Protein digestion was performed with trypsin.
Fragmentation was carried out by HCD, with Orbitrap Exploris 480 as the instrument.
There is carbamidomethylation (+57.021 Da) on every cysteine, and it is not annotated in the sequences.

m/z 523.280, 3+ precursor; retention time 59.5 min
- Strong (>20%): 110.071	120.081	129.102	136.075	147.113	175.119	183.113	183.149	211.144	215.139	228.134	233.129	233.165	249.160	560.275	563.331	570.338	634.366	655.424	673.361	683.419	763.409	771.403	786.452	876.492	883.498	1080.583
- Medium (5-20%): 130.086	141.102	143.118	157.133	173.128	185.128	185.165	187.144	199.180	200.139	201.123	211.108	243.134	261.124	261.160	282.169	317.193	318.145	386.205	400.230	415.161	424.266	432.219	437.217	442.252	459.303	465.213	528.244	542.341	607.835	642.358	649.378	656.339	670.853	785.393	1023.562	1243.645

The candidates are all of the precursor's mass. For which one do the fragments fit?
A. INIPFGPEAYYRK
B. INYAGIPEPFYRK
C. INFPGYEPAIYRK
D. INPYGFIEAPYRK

Which one? D, INPYGFIEAPYRK. Looking at matched b and y ions, we get 4 for A, 3 for B, 4 for C and 11 for D.

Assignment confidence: 99%
Labelled peaks:
147.113 → y_1
563.331 → y_4
282.169 → y_4++
634.366 → y_5
763.409 → y_6
876.492 → y_7
1023.562 → y_8
1080.583 → y_9
1243.645 → y_10
670.853 → y_11++
228.134 → b_2
129.102 → y_1-H2O
130.086 → y_1-NH3
211.108 → b_2-NH3
528.244 → b_5-NH3
200.139 → a_2
318.145 → internal-PYG
465.213 → internal-PYGF
120.081 → imm F
136.075 → imm Y